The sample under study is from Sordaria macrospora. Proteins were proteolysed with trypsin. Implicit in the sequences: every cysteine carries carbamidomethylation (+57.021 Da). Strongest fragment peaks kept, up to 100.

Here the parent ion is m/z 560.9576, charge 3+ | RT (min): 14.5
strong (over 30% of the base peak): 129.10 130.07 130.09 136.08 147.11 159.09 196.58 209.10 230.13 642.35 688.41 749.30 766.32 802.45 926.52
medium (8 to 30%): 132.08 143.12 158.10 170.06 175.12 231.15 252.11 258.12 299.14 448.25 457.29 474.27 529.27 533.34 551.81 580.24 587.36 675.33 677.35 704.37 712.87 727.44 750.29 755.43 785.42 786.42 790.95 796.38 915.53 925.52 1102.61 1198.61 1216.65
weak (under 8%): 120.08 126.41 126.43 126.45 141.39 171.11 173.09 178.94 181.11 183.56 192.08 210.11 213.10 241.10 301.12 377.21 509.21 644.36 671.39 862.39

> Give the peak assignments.
159.09 -> imm W, 802.45 -> y7, 129.10 -> y1-H2O, 688.41 -> y6, 766.32 -> b7, 749.30 -> b7-NH3, 230.13 -> a2, 130.09 -> y1-NH3, 147.11 -> y1, 258.12 -> b2, 785.42 -> y7-NH3, 915.53 -> y8, 587.36 -> y5, 1198.61 -> y11-NH3, 474.27 -> y4, 671.39 -> y6-NH3, 862.39 -> b8-NH3

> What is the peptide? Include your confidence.
WAAHNGEINTLRGNK - confident, 99%

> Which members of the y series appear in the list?
y1, y4, y5, y6, y7 and y8.

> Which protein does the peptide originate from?
Glutamate synthase [NADH] (SMACR_02431, A0A8S8ZNE8), residues 293 to 307.

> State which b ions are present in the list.
b2 and b7.

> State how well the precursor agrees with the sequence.
Calc. m/z 560.9570, error +1.1 ppm.